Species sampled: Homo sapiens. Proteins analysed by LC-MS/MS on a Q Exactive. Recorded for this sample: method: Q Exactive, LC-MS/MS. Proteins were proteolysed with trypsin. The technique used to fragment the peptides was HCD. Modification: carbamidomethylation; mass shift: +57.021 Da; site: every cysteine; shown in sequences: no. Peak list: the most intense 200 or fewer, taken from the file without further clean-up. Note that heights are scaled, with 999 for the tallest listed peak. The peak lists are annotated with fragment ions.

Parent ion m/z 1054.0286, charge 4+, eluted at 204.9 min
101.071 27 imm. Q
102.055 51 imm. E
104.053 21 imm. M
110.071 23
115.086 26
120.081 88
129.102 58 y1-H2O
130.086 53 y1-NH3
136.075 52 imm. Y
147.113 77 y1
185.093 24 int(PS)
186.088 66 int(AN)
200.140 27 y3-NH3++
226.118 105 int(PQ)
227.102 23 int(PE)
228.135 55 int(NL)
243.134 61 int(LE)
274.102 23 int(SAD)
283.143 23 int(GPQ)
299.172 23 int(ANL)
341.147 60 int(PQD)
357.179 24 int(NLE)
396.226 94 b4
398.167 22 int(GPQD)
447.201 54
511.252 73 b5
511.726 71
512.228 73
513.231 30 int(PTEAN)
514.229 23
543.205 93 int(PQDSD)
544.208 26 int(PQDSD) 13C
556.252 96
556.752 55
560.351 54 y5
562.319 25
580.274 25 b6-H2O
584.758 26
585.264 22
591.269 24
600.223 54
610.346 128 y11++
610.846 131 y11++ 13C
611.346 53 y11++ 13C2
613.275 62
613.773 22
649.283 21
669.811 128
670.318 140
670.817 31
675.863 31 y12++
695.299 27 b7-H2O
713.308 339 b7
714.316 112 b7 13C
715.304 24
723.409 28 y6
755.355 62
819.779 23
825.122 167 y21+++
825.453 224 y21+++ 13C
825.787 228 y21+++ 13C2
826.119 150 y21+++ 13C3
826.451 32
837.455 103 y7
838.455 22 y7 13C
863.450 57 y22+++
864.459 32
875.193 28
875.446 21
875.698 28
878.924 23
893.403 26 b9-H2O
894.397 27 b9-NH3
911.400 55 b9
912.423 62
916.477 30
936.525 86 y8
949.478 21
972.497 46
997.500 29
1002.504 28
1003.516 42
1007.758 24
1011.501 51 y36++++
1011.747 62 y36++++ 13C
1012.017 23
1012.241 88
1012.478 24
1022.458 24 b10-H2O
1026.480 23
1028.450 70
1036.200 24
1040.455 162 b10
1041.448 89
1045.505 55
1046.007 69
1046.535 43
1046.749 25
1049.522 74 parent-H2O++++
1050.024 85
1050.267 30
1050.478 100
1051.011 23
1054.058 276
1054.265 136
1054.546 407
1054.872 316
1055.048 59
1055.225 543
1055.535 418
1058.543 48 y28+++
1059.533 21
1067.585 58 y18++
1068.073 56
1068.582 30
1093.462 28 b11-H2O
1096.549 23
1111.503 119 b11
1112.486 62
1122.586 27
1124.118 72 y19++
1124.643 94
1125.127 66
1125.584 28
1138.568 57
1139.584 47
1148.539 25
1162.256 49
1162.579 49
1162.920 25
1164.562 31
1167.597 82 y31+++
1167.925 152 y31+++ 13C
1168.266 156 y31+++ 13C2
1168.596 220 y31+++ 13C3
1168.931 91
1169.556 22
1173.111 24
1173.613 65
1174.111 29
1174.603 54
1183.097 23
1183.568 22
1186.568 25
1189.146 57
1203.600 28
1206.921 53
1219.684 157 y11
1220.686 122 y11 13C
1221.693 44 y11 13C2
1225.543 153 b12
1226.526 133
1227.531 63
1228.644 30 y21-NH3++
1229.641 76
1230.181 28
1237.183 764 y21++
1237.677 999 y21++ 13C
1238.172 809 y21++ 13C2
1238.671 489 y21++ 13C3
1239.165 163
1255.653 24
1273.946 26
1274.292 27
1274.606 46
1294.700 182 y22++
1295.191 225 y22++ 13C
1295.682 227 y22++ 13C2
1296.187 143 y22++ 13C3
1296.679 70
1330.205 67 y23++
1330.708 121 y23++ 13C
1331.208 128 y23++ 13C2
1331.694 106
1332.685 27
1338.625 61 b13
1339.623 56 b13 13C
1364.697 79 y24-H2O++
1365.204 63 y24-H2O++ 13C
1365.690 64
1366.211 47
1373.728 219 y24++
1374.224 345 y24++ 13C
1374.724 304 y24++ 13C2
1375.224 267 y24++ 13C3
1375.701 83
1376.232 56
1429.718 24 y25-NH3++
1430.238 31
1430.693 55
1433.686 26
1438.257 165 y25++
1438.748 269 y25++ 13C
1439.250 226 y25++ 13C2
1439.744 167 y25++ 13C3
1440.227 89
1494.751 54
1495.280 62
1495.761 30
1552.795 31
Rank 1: LGPQDSDPTEANLESADPELCIRLLQMPSVVNYSGLRK (confidence 99%)
Calculated mass: 4212.0831 Da
Precursor error: +0.5 ppm
Bond coverage: 22 of 37
Source protein: Inverted formin-2 (INF2, Q27J81)
Species: Homo sapiens
Measured neutral mass: 4212.085 Da
Stretches of unproven order: L1-G2, P3-Q4, S6-D7, P8-T9, P18-E19, C21-Q26, P28-V30, S34-R37